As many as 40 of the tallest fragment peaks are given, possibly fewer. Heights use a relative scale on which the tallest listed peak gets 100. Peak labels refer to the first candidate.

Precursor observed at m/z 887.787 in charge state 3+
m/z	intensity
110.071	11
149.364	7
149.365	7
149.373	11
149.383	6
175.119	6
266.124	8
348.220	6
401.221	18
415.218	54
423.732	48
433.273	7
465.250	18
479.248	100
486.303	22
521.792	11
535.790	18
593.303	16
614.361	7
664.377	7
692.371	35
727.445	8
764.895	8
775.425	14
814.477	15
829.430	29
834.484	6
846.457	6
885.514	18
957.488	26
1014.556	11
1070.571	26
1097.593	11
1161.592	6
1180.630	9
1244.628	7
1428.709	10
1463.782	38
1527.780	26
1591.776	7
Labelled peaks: 110.071 H immonium, 175.119 y1, 266.124 int(HQ), 415.218 b4++, 433.273 b1, 479.248 b5++, 486.303 y4, 535.790 b6++, 593.303 b2, 614.361 y5, 664.377 a3, 692.371 b3, 727.445 y6, 814.477 y7, 829.430 b4, 885.514 y8, 957.488 b5, 1014.556 y9, 1070.571 b6, 1097.593 y10-CH4SO, 1161.592 y10, 1244.628 y11-CH4SO, 1527.780 y14-CH4SO, 1591.776 y14
Proposed peptide: [TMTpro]-QC[Carbamidomethyl]VHQIPSVM[Oxidation]M[Oxidation]EASIQPITR - 0.99
Formula: C106[13C]7H190N30[15N]2O35S3
Bond coverage: 14 of 19
Source protein: Activating signal cointegrator 1 complex subunit 3 (ASCC3, Q8N3C0)
Protein's organism: Homo sapiens

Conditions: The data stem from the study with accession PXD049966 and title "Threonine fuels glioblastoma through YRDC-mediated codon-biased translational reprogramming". organism=Homo sapiens. The sample: strain: GSC456; material: glioblastoma stem cells; health: glioblastoma; fraction: 04. Protein digestion was performed with trypsin. How were the spectra acquired? On Orbitrap Fusion Lumos, using HCD.